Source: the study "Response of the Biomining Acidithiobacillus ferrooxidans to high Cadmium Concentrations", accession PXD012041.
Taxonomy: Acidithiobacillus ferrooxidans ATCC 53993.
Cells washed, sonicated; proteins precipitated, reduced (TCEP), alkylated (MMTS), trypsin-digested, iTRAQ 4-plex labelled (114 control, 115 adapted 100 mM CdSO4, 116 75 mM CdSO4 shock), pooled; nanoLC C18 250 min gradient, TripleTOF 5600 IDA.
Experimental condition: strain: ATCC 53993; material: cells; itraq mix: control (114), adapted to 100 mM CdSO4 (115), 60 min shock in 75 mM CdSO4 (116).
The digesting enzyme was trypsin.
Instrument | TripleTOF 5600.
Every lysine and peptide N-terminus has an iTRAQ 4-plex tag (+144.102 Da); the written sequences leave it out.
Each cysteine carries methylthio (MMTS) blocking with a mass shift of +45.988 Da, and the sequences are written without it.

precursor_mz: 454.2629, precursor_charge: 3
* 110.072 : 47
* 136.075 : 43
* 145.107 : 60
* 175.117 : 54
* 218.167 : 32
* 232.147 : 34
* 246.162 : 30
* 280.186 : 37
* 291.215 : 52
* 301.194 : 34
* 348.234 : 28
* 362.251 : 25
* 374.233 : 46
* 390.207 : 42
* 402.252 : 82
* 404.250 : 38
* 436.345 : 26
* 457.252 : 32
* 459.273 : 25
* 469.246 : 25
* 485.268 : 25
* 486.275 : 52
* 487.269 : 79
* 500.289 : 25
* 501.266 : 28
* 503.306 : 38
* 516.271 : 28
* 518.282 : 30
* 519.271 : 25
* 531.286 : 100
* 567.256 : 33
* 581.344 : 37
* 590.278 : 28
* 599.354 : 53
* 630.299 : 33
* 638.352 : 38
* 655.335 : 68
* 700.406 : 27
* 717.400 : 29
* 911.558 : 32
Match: TGVEITITARR
Confidence in the match: fairly confident, 90%
Alternative assignments: none in contention
Modifications: only the fixed ones; Formula: C55[13C]3H105N18[15N]O18; Monoisotopic mass: 1359.7956 Da; Explained intensity: 25%; Backbone bonds with an ion: 4 of 10; Protein: Integration host factor subunit alpha (ihfA, A0A2W1K1R2); Organism: Acidithiobacillus ferrooxidans; Observed mass: 1359.767 Da
Fragment ions: 175.117 (y1), 402.252 (b3), 486.275 (y4-NH3), 503.306 (y4), 531.286 (b4), 599.354 (y5-NH3), 700.406 (y6-NH3)